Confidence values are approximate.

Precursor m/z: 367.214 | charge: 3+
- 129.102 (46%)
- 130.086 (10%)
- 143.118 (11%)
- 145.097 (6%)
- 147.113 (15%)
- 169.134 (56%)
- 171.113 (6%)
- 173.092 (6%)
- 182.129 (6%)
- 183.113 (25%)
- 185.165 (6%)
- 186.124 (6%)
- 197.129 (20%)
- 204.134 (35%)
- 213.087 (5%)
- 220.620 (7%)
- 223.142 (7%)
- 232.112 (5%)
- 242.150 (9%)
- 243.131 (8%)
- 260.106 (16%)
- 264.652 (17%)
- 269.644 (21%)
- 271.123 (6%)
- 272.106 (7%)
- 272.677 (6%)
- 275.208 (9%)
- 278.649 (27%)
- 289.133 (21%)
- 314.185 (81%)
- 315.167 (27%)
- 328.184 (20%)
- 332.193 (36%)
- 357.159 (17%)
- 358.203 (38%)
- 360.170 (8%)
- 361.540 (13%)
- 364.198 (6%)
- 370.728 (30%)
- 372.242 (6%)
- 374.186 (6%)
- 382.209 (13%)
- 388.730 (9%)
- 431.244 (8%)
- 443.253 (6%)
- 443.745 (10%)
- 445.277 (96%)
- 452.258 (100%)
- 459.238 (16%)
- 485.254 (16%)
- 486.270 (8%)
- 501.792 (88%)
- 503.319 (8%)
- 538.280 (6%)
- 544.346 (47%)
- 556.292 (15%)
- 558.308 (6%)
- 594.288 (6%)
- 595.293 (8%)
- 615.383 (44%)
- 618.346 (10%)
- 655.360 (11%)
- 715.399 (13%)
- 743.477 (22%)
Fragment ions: 147.113: y1 +K; 204.134: y2 +G; 332.193: y3 +Q; 445.277: y4 +I; 223.142: y4(2+); 544.346: y5 +V; 272.677: y5(2+); 615.383: y6 +A; 743.477: y7 +K; 372.242: y7(2+); 452.258: y8(2+) +C(cam); 501.792: y9(2+) +V; 197.129: b2 +PV; 357.159: b3 +C(cam); 485.254: b4 +K; 243.131: b4(2+); 556.292: b5 +A; 278.649: b5(2+); 655.360: b6 +V; 328.184: b6(2+); 129.102: y1-H2O; 130.086: y1-NH3; 186.124: y2-H2O; 314.185: y3-H2O; 315.167: y3-NH3; 443.745: y8-NH3(2+); 538.280: b5-H2O; 269.644: b5-H2O(2+); 169.134: a2; 361.540: parent-NH3(3+); 143.118: internal AV-CO; 171.113: internal AV; 232.112: internal VC(cam)-CO; 242.150: internal IQ; 260.106: internal VC(cam); 289.133: internal C(cam)K; 360.170: internal C(cam)KA; 459.238: internal VC(cam)KA
Suggested sequence: PVC(cam)KAVIQGK
ID confidence: 99%
Elemental formula: C48H86N14O13S
Monoisotopic mass: 1098.6220 Da
Neutral mass: 1098.620 Da
Order not shown by the fragments: none

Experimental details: Experimental condition: run type: standard. Tandem mass spectra were obtained by HCD. Sample: chemically synthesised peptides.